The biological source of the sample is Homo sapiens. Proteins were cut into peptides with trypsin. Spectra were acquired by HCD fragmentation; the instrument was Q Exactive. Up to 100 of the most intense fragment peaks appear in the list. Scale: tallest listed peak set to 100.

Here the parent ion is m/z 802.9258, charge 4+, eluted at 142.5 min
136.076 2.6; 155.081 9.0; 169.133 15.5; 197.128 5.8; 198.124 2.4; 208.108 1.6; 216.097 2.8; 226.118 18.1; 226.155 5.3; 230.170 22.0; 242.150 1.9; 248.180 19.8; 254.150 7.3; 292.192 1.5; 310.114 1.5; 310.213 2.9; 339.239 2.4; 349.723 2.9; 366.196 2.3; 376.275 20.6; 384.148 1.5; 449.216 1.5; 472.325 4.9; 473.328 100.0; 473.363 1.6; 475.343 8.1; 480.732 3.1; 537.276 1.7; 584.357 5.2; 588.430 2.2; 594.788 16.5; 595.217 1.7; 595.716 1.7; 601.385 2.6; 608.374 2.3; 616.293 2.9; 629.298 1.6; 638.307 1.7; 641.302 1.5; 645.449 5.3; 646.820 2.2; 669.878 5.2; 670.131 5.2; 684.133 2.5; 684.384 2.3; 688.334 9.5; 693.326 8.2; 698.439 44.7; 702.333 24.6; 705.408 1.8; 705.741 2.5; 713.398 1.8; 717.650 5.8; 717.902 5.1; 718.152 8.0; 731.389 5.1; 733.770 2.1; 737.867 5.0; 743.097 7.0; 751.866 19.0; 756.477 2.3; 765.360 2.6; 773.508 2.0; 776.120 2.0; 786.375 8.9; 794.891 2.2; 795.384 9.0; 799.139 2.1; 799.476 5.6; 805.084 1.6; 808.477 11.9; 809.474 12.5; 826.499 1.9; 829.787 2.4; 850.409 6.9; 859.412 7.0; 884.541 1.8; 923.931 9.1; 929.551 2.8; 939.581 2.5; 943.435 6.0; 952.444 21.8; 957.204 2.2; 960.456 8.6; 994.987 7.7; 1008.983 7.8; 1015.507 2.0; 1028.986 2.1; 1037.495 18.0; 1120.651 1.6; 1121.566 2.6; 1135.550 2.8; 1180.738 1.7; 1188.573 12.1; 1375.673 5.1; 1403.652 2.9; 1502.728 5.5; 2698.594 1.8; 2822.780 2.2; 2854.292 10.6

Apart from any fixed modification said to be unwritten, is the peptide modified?
Yes. Reportable: a TMT 6/10/11-plex tag on the N-terminus and a TMT 6/10/11-plex tag on K25.

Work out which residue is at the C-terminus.
K, lysine.

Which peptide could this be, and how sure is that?
#1 [+229.1629]-TREDNDLDSQVSQEGLGPVLQPQPK[+229.1629] [almost certain]

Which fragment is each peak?
  155.081 internal GP
  169.133 internal PV-CO
  197.128 internal PV
  198.124 internal QP-CO
  216.097 internal SQ
  226.118 internal QP
  230.170 intact tag
  242.150 internal LQ
  254.150 internal GPV
  310.213 internal PVL
  349.723 y4 2+
  366.196 b4 2+
  376.275 y1
  473.328 y2
  480.732 b6 2+
  537.276 b7 2+
  584.357 y3-NH3
  594.788 b8 2+
  601.385 y3
  629.298 b9-H2O 2+
  638.307 b9 2+
  693.326 b10-H2O 2+
  698.439 y4
  702.333 b10 2+
  731.389 b4
  751.866 b11 2+
  786.375 b12-H2O 2+
  795.384 b12 2+
  809.474 y5-NH3
  826.499 y5
  850.409 b13-H2O 2+
  859.412 b13 2+
  923.931 b14 2+
  939.581 y6
  943.435 b6-NH3
  952.444 b15 2+
  960.456 b6
  1008.983 b16 2+
  1028.986 b17-NH3 2+
  1037.495 b17 2+
  1135.550 b19 2+
  1188.573 b8
  1403.652 b10
  1502.728 b11

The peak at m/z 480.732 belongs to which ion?
That peak, m/z 480.732, is b6 2+: the first 6 residues (TREDND), charge 2+.

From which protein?
HCLS1-associated protein X-1 (HAX1, O00165), residues 181 to 205.

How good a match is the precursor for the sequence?
Theory gives m/z 802.9267; the error is then -1.1 ppm.

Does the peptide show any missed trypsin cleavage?
1, C-terminal to R2.